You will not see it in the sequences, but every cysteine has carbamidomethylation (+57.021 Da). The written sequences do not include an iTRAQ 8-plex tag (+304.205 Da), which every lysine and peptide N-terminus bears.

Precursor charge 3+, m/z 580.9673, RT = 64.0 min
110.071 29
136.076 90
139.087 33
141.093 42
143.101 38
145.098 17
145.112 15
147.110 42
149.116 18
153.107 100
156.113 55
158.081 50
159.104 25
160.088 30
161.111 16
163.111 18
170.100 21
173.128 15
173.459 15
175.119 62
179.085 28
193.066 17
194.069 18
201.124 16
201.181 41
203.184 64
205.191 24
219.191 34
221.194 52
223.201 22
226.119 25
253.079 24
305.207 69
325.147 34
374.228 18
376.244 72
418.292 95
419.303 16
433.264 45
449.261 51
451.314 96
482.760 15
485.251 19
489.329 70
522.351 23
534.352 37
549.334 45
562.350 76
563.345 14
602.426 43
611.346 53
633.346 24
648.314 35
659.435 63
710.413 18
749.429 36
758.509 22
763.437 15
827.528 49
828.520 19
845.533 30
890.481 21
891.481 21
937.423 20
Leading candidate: SGLIEGTMYYFR [75%]
Neutral mass: 1739.880 Da
Fragment annotation: 136.08 is imm Y | 175.12 is y1 | 449.26 is b2 | 485.25 is y3 | 534.35 is a3 | 562.35 is b3 | 648.31 is y4 | 937.42 is y7

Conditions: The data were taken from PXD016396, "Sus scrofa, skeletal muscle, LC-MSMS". The specimen is from Sus scrofa domesticus. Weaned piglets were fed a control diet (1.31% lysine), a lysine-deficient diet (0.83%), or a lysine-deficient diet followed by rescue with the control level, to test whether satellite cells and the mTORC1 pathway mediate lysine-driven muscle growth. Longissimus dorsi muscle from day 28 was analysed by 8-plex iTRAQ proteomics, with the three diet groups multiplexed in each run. The sample: run type: fraction series; strain: Duroc x Landrace x Large White crossbred; material: longissimus dorsi skeletal muscle; multiplexed diets: control (1.31% lysine), lysine deficiency (0.83% lysine), lysine rescue, pooled reference; fraction: 12. The enzyme used for digestion was trypsin. Instrument and fragmentation method: Orbitrap Fusion, HCD.